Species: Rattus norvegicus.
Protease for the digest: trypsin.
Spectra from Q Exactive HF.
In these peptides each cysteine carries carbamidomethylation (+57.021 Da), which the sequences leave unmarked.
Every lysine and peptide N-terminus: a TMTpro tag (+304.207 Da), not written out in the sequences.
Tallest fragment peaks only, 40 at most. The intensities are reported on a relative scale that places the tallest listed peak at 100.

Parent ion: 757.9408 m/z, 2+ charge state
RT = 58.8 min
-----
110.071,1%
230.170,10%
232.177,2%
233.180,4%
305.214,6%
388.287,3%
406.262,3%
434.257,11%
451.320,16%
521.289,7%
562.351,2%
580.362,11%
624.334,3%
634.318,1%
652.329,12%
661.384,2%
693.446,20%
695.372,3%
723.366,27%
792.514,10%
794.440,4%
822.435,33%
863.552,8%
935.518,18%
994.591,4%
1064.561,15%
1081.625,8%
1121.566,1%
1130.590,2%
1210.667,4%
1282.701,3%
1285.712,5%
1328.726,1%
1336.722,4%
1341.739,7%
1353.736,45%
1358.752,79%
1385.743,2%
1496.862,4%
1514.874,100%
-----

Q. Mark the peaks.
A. 451.320 = y1+ | 580.362 = y2+ | 693.446 = y3+ | 792.514 = y4+ | 863.552 = y5+ | 994.591 = y6+ | 1081.625 = y7+ | 434.257 = b1+ | 521.289 = b2+ | 652.329 = b3+ | 723.366 = b4+ | 822.435 = b5+ | 935.518 = b6+ | 1064.561 = b7+ | 562.351 = y2-H2O+ | 634.318 = b3-H2O+ | 406.262 = a1+ | 624.334 = a3+ | 695.372 = a4+ | 794.440 = a5+ | 1514.874 = p+ | 305.214 = whole tag

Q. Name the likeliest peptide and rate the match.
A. ESMAVLEK
Confidence: very high

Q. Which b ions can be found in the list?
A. b1, b2, b3, b4, b5, b6 and b7.

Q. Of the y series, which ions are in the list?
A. y1, y2, y3, y4, y5, y6 and y7.

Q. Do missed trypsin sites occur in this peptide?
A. Zero missed sites.

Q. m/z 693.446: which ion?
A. That peak, m/z 693.446, is y3+: the last 3 residues (LEK), charge 1+.